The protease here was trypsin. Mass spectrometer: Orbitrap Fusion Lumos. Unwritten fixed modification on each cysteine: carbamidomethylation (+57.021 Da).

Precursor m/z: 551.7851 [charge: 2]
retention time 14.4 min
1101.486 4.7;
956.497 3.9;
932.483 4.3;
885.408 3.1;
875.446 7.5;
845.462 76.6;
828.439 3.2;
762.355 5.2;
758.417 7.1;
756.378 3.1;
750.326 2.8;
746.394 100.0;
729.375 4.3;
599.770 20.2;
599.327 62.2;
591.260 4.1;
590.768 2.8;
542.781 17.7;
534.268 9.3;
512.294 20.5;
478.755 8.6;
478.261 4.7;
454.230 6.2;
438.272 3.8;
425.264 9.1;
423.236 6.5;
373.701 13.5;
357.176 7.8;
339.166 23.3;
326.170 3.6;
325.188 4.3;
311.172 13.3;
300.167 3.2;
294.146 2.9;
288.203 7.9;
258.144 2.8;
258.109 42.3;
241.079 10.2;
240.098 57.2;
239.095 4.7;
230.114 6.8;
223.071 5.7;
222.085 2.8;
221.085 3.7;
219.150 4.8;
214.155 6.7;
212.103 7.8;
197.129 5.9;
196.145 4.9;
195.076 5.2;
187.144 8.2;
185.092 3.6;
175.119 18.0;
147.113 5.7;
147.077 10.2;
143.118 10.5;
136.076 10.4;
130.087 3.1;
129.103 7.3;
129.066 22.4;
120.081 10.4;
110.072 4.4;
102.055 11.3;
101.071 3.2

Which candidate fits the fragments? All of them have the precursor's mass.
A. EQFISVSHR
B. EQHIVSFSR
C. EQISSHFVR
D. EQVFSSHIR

Selected: D, EQVFSSHIR. The b and y ion matches total 4 for A, 4 for B, 4 for C and 12 for D.

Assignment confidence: very strong, 99%
Annotated peaks: [(746.394, "y6"), (845.462, "y7"), (599.327, "y5"), (240.098, "b2-H2O"), (258.109, "b2"), (339.166, "b3-H2O"), (512.294, "y4"), (175.119, "y1"), (542.781, "precursor-H2O^2+"), (373.701, "y6^2+"), (102.055, "a1"), (120.081, "imm F"), (241.079, "b2-NH3"), (425.264, "y3"), (478.755, "y8-NH3^2+"), (288.203, "y2"), (357.176, "b3"), (230.114, "a2"), (423.236, "y7^2+"), (478.261, "y8-H2O^2+"), (110.072, "imm H"), (729.375, "y6-NH3"), (956.497, "y8-NH3"), (101.071, "imm Q"), (300.167, "y5^2+"), (828.439, "y7-NH3")]